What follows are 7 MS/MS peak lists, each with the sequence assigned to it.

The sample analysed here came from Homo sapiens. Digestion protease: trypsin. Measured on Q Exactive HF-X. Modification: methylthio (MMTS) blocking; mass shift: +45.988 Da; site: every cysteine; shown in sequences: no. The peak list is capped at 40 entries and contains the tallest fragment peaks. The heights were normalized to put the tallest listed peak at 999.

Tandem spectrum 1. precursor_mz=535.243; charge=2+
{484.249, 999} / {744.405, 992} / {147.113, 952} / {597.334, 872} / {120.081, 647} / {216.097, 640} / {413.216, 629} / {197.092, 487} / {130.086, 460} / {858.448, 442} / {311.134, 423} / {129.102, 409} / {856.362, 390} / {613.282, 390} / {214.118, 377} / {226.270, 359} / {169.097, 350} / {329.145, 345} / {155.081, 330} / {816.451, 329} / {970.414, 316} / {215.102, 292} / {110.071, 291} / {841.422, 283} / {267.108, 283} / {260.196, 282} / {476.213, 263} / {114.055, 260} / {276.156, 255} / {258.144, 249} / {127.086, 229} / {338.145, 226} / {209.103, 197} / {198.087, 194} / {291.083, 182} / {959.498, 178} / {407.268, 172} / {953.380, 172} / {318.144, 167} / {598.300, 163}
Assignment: VNNEGCFIK
Confidence: almost certain, 99%
Alternatives: -
Theoretical neutral mass: 1068.4732 Da
Order not fixed by the main ion series: N3-E4, G5-C6
Peak labels: {"y1+": 147.113, "immonium F": 120.081, "b2-NH3+": 197.092, "y1-NH3+": 130.086, "b3-NH3+": 311.134, "y1-H2O+": 129.102, "y7+": 856.362, "y5+": 613.282, "b2+": 214.118, "y8+": 970.414, "y2+": 260.196, "y3+": 407.268, "y8-NH3+": 953.380}

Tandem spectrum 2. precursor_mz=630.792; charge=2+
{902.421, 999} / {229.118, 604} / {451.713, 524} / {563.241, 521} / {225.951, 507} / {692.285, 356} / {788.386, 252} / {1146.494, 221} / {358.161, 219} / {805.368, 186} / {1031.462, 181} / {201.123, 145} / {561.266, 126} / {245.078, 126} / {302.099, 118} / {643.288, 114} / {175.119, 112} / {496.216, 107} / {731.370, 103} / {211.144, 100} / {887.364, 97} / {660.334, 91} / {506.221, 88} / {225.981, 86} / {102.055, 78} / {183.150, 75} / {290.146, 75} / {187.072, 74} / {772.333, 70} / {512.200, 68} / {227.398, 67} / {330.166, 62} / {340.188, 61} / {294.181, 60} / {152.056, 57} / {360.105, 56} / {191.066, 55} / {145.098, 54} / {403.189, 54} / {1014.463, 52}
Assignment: EDDLGAVEEQR
Confidence: highly likely, 90%
Alternatives: -
Theoretical neutral mass: 1259.5630 Da
Order not fixed by the main ion series: E1-D2, E8-Q10
Peak labels: {"y7+": 788.386, "y4+": 561.266, "b2+": 245.078, "y1+": 175.119, "y6+": 731.370, "y5+": 660.334, "a1+": 102.055, "b5-H2O+": 512.200, "b3+": 360.105}
Probably co-isolated: IDEPLEGSEDR, charge 2, m/z 630.29; its peaks: b2+ 229.118, y2+ 290.146, b3+ 358.161, y4+ 506.221, y5+ 563.241, y6+ 692.285, y7+ 805.368, y8+ 902.421, y9+ 1031.462, y10+ 1146.494

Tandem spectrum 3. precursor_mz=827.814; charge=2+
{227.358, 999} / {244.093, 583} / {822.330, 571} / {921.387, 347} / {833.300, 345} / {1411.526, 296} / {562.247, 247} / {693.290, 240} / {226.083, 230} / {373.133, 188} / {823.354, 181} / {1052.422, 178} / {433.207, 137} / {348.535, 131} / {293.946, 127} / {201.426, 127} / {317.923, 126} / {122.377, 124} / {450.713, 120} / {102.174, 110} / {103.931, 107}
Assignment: NEEDDMVEMEEER
Confidence: almost certain, 99%
Alternatives: -
Theoretical neutral mass: 1653.6134 Da
Order not fixed by the main ion series: N1-E2, E11-R13
Peak labels: {"b2+": 244.093, "y6+": 822.330, "y7+": 921.387, "b7+": 833.300, "y11+": 1411.526, "y4+": 562.247, "y5+": 693.290, "b2-H2O+": 226.083, "b3+": 373.133, "y8+": 1052.422, "y3+": 433.207}

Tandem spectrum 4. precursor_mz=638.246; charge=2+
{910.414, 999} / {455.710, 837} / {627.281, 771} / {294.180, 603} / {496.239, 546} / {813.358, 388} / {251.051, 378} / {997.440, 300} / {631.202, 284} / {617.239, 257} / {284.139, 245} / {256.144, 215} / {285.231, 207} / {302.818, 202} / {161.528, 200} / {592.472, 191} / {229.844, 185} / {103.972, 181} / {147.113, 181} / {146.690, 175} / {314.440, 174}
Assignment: ECSPWMSDFK
Confidence: almost certain, 99%
Alternatives: -
Theoretical neutral mass: 1274.4770 Da
Order not fixed by the main ion series: E1-C2, S7-D8
Peak labels: {"y7+": 910.414, "y7++": 455.710, "y5+": 627.281, "y2+": 294.180, "y4+": 496.239, "y6+": 813.358, "a2+": 251.051, "y8+": 997.440, "b5-H2O+": 631.202, "internal PWMSD": 617.239, "internal PW": 284.139, "internal PW-CO": 256.144, "y1+": 147.113}

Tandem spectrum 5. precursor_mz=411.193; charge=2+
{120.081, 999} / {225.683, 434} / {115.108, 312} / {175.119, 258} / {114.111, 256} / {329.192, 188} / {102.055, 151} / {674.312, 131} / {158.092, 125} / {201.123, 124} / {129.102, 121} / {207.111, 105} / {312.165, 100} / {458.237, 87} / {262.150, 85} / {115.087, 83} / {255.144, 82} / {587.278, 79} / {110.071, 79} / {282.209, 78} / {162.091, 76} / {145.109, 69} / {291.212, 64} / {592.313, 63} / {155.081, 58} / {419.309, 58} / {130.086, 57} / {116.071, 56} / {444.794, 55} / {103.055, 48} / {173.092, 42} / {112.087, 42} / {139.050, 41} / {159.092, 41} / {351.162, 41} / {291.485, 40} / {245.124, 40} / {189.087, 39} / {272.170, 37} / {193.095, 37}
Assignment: FSEEGPR
Confidence: almost certain, 99%
Alternatives: -
Theoretical neutral mass: 820.3715 Da
Order not fixed by the main ion series: none
Peak labels: {"immonium F": 120.081, "y1+": 175.119, "y3+": 329.192, "immonium E": 102.055, "y6+": 674.312, "y1-NH3+": 158.092, "a2+": 207.111, "y3-NH3+": 312.165, "y4+": 458.237, "y2-NH3+": 255.144, "y5+": 587.278, "internal GP": 155.081, "immonium R-NH3": 112.087, "y2+": 272.170}

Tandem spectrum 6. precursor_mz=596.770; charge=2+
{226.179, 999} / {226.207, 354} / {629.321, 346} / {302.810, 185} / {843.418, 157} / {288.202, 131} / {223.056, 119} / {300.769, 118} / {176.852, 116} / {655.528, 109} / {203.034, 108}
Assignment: CTVDVPEDLR
Confidence: highly likely, 90%
Alternatives: -
Theoretical neutral mass: 1191.5264 Da
Order not fixed by the main ion series: C1-V3, D4-V5, P6-D8, L9-R10
Peak labels: {"y5+": 629.321, "y7+": 843.418, "y2+": 288.202, "a2+": 223.056}

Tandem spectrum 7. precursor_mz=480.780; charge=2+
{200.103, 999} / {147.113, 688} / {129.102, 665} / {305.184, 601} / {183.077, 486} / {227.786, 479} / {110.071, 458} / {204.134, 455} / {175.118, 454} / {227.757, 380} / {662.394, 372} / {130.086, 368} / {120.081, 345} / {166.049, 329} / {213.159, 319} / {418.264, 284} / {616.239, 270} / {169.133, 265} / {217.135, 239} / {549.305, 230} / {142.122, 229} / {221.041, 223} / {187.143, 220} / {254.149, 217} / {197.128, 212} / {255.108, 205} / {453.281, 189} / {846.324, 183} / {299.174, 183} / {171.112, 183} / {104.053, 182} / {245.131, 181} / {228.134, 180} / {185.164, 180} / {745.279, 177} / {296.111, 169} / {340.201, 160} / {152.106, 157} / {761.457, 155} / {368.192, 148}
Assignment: AQVLMLTGK
Confidence: almost certain, 99%
Alternatives: -
Theoretical neutral mass: 959.5474 Da
Order not fixed by the main ion series: A1-Q2
Peak labels: {"b2+": 200.103, "y1+": 147.113, "y1-H2O+": 129.102, "y3+": 305.184, "b2-NH3+": 183.077, "y2+": 204.134, "y6+": 662.394, "y1-NH3+": 130.086, "internal VL": 213.159, "y4+": 418.264, "internal LM-CO": 217.135, "y5+": 549.305, "b3+": 299.174, "immonium M": 104.053, "internal LM": 245.131, "internal QV": 228.134, "internal VL-CO": 185.164, "y7+": 761.457}